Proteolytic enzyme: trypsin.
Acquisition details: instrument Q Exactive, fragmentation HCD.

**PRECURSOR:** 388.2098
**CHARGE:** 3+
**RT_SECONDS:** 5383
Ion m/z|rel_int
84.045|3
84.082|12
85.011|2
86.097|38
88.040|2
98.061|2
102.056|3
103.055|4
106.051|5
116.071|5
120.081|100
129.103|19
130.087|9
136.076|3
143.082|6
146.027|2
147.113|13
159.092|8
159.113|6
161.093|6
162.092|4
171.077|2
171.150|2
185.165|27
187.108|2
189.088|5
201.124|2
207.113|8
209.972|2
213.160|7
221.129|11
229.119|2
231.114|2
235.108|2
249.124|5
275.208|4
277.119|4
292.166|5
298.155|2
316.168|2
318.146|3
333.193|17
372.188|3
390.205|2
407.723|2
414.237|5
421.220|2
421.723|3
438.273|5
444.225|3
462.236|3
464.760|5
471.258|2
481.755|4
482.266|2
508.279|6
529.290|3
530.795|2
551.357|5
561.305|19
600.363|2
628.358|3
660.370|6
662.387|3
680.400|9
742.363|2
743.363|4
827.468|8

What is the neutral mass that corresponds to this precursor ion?
Mass (neutral) 1161.608 Da, computed as (m/z − 1.00728) × 3.

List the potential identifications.
FSTFELYKK
Estimated probability: 99%
Alternatives: none in contention

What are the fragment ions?
imm E-H2O = 84.045 | imm K-NH3 = 84.082 | imm L/I = 86.097 | imm E = 102.056 | imm F = 120.081 | y1-H2O = 129.103 | y1-NH3 = 130.087 | imm Y = 136.076 | y1 = 147.113 | int ST-CO = 161.093 | int ST-H2O = 171.077 | int ST = 189.088 | a2 = 207.113 | int TF-CO = 221.129 | int TF-H2O = 231.114 | b2 = 235.108 | int TF = 249.124 | y2 = 275.208 | int FE = 277.119 | int YK = 292.166 | b3-H2O = 318.146 | int FEL = 390.205 | y6(2+) = 414.237 | y3 = 438.273 | y7(2+) = 464.760 | y8(2+) = 508.279 | y4 = 551.357 | y5-H2O = 662.387 | y5 = 680.400 | y6 = 827.468

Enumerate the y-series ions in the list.
y1, y2, y3, y4, y5, y6, y7 and y8.

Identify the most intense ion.
The peak at m/z 120.081 comes from imm F, that is, the immonium ion of phenylalanine.

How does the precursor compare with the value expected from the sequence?
Error +0.5 ppm vs. calculated m/z 388.2096.

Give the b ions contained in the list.
b2.